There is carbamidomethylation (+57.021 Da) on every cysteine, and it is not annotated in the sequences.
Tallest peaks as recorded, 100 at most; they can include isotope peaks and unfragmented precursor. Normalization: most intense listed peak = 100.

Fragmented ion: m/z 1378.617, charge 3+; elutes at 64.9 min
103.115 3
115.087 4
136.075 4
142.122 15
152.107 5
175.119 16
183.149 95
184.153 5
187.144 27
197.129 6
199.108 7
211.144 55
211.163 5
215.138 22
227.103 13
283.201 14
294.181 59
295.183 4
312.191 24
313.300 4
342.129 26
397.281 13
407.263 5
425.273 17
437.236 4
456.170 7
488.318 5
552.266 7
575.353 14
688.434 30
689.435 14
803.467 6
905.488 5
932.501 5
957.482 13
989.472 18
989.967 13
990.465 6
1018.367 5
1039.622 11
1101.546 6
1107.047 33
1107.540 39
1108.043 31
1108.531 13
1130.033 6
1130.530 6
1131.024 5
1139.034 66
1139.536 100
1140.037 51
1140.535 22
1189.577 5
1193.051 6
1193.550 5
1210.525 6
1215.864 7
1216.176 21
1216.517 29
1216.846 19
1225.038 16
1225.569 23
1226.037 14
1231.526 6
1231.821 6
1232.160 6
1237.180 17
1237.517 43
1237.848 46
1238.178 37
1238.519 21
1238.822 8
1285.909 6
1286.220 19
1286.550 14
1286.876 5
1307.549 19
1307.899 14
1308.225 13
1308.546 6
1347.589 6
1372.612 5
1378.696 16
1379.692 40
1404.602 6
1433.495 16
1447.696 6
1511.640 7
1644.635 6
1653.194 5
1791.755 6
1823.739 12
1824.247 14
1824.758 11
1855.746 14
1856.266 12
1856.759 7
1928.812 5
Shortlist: {"LTPLPEDNSM[Oxidation]NVDQDGDPSDRM[Oxidation]EVQEQEEDISSLIR": 0.90}
Modified residues: oxidation on M10 and oxidation on M22
Molecular formula: C167H269N47O71S2
Bonds covered: 12 of 35
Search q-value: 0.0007
Protein's organism: Homo sapiens
Stretches of unproven order: L1-T2, P5-D15, G16-D17, P18-D20, R21-E28, S33-I35
Peak assignments:
- 175.119: y1
- 488.318: y4
- 575.353: y5
- 688.434: y6
- 803.467: y7
- 932.501: y8
- 989.472: y16++
- 1139.034: y19++
- 1225.038: y21++
- 215.138: b2
- 312.191: b3
- 425.273: b4
- 1823.739: b32++
- 957.482: y16-CH4SO++
- 1130.033: y19-H2O++
- 1193.051: y21-CH4SO++
- 197.129: b2-H2O
- 294.181: b3-H2O
- 407.263: b4-H2O
- 1210.525: b11-H2O
- 187.144: a2
- 397.281: a4
- 1372.612: parent-H2O+++
- 342.129: internal PED
- 437.236: internal PLPE
- 456.170: internal PEDN
- 552.266: internal PLPED
- 295.183: b3-H2O isotope
- 689.435: y6 isotope
- 989.967: y16++ isotope
- 990.465: y16++ 2nd isotope
- 1130.530: y19-H2O++ isotope
- 1131.024: y19-H2O++ 2nd isotope
- 1139.536: y19++ isotope
- 1140.037: y19++ 2nd isotope
- 1140.535: y19++ 3rd isotope
- 1193.550: y21-CH4SO++ isotope
- 1824.247: b32++ isotope
- 1824.758: b32++ 2nd isotope

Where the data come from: The sample originates from Homo sapiens. Sample details: strain: HEK293T; material: nuclear extract pull-down; extract: mononucleosome pull-down, in-gel digest; bait: H2AK119ub1 mononucleosome and unmodified H2A mononucleosome mixed. Enzyme used for proteolysis: trypsin. The fragmentation method was HCD, and the measurements were made on Q Exactive.